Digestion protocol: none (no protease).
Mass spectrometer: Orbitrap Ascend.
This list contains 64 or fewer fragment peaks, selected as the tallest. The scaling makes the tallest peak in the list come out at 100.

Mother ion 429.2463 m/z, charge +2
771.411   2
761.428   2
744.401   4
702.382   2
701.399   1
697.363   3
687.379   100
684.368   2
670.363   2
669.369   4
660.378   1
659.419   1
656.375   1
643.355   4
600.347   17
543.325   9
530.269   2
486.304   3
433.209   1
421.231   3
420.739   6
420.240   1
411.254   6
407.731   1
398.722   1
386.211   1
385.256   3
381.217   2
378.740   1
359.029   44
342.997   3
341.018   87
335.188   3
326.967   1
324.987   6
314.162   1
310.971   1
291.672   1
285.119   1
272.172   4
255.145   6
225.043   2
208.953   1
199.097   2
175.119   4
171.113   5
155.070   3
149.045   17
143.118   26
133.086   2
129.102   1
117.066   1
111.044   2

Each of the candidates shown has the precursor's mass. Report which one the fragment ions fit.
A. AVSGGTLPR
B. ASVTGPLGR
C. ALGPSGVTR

AVSGGTLPR (A). Matched b and y ions per candidate: 8 for A, 2 for B and 1 for C.

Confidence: 99%
Marked peaks: y7 (687.379), a2 (143.118), y6 (600.347), y5 (543.325), y2-NH3 (255.145), b2 (171.113), y2 (272.172), y1 (175.119), y7-H2O (669.369), y4 (486.304), y3 (385.256), y7-H2O++ (335.188), y6-H2O++ (291.672), precursor-H2O++ (420.240)